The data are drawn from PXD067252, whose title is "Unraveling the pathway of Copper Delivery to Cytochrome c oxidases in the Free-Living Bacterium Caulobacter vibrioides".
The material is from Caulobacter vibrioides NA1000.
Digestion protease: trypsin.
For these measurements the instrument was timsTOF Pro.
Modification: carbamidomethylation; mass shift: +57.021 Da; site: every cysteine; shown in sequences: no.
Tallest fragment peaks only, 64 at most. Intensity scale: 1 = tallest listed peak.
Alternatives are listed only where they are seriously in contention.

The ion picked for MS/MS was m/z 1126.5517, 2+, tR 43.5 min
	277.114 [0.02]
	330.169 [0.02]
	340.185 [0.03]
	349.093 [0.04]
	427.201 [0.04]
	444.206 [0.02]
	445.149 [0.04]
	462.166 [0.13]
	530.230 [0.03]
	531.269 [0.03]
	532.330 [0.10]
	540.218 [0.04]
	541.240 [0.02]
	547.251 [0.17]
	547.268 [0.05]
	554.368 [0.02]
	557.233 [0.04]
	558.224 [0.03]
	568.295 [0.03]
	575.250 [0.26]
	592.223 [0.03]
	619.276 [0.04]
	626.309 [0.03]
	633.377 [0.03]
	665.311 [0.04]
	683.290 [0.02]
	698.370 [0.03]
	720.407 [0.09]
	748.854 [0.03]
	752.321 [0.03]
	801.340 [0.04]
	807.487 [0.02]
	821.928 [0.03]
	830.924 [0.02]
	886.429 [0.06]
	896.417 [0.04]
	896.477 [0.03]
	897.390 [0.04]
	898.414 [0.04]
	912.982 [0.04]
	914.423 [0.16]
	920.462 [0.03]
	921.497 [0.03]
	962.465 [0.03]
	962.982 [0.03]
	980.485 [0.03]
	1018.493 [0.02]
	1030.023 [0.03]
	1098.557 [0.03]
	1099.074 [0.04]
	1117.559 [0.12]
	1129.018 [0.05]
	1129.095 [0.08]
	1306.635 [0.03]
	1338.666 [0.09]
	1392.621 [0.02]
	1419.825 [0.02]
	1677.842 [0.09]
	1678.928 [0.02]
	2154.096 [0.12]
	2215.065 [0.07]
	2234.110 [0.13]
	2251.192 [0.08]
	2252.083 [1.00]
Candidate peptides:
1. TMNDLPELPSAYAESTPFIR, strong, 90%
PTMs: none
Formula: C100H154N24O33S
Calculated monoisotopic mass: 2251.0831 Da
Matched intensity: 60%
Backbone bonds with an ion: 7 of 19
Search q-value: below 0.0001
Protein match: HemY domain membrane protein (CCNA_00073, A0A0H3C3P8)
Residues: 441-460
Organism: Caulobacter vibrioides
Assignments: 340.185 = LPE internal | 462.166 = b4 | 532.330 = y4 | 547.251 = a5 | 557.233 = b5-H2O | 558.224 = b5-NH3 | 575.250 = b5 | 619.276 = PSAYAE internal | 633.377 = y5 | 720.407 = y6 | 801.340 = b7 | 830.924 = y15-NH3(2+) | 886.429 = a8 | 896.417 = b8-H2O | 897.390 = b8-NH3 | 914.423 = b8 | 1117.559 = prec-H2O(2+) | 1338.666 = y12 | 1677.842 = y15 | 2252.083 = prec